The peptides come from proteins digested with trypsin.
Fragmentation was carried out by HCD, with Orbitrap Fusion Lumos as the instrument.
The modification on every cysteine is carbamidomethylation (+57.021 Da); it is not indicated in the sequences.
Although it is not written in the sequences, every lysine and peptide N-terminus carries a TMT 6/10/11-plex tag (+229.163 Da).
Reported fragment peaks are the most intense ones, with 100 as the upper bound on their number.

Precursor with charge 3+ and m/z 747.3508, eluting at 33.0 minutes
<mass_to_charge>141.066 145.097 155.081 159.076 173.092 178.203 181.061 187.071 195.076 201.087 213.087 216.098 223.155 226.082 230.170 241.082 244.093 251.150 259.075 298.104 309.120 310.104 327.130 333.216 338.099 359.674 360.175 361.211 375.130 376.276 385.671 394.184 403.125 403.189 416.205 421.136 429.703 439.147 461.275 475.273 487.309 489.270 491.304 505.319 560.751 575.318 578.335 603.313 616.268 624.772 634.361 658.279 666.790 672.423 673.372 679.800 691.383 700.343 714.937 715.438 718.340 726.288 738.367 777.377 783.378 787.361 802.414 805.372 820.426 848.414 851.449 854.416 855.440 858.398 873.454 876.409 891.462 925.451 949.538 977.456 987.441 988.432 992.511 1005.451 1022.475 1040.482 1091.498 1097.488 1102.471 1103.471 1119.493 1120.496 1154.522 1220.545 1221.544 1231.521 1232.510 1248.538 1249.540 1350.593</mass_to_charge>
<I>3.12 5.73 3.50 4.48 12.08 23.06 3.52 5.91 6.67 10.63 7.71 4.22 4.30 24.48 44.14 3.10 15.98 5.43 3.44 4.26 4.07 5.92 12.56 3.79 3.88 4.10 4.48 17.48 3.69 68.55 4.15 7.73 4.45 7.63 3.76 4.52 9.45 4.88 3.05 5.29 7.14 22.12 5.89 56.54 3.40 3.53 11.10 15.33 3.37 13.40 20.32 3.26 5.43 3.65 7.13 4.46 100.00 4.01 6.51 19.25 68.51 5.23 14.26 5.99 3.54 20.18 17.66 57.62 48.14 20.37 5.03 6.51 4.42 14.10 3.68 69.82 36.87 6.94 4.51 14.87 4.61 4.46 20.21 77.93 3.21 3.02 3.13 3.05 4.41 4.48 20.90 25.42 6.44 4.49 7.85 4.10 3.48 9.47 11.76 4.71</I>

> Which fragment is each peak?
SA-18 internal (141.07), TA-28 internal (145.10), TA-18 internal (155.08), SA internal (159.08), TA internal (173.09), EG internal (187.07), AE internal (201.09), EN-28 internal (216.10), EN-18 internal (226.08), intact tag (230.17), EN internal (244.09), a1 (333.22), b1 (361.21), y1 (376.28), a2 (461.28), y2-18 (487.31), b2 (489.27), y2 (505.32), a3 (575.32), b3 (603.31), y3 (634.36), y4-18 (673.37), y4 (691.38), b4 (718.34), a5 (777.38), b5-18 (787.36), y5-18 (802.41), b5 (805.37), y5 (820.43), a6 (848.41), b6-18 (858.40), y6-18 (873.45), b6 (876.41), y6 (891.46), a7 (977.46), b7-18 (987.44), b7-17 (988.43), y7 (992.51), b7 (1005.45), a8 (1091.50), b8-17 (1102.47), b8-17 13C (1103.47), b8 (1119.49), b8 13C (1120.50), a9 (1220.55), b9-17 (1231.52), b9 (1248.54), b9 13C (1249.54)

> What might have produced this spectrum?
MQNDSAENETAEGEEK (high, 99%)

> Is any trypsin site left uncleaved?
Count: 0.

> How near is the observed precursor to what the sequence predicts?
Theoretical m/z 747.3511; mass error -0.5 ppm.

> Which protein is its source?
Caldesmon 1 (Cald1, E9QA15), residues 137 to 152.

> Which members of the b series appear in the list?
b1, b2, b3, b4, b5, b6, b7, b8 and b9.